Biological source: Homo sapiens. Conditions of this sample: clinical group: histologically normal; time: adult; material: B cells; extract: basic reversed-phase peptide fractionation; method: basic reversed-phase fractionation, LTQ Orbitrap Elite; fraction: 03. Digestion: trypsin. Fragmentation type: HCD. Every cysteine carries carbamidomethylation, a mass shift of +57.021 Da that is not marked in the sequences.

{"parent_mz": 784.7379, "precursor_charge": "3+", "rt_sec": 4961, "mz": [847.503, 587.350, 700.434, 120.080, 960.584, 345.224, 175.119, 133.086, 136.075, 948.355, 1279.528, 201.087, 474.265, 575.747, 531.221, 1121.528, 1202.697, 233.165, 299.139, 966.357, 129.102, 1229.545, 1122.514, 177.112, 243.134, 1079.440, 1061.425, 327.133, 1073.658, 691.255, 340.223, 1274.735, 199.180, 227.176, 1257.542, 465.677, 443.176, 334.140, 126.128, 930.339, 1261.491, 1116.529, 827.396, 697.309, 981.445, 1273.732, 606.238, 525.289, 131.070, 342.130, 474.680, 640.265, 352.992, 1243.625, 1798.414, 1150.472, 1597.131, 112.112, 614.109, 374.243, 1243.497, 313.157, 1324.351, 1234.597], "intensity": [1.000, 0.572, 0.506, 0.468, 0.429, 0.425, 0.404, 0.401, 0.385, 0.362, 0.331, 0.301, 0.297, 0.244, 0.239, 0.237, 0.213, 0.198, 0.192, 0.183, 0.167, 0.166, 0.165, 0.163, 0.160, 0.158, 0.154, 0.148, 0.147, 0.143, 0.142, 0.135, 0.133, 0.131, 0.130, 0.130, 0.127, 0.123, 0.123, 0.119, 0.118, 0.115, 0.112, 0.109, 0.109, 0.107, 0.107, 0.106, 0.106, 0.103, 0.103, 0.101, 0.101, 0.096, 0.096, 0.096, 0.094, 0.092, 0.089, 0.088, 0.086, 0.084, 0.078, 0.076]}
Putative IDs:
- TPEDYADSSIAELLFLLEGIR | high
Error: +0.9 ppm | Explained intensity: 61% | Bond coverage: 13 of 20 | Protein: Nck-associated protein 1-like (NCKAP1L, P55160) | Location: 395-415 | Organism: Homo sapiens | Order not fixed by the main ion series: T1-D4, A6-S9, G19-I20
Interpreted peaks: Imm-F 120.080, Imm-Y 136.075, y1 175.119, internal LL-CO 199.180, internal AE 201.087, internal LL 227.176, internal EL 243.134, internal PED 342.130, y3 345.224, internal LLF 374.243, b4 443.176, y4 474.265, y5 587.350, b5 606.238, internal PEDYAD 691.255, y6 700.434, y7 847.503, b9-H2O 948.355, y8 960.584, b9 966.357, b10-H2O 1061.425, y9 1073.658, b10 1079.440, b11 1150.472, y10 1202.697, y11 1273.732, y11 iso1 1274.735, b12 1279.528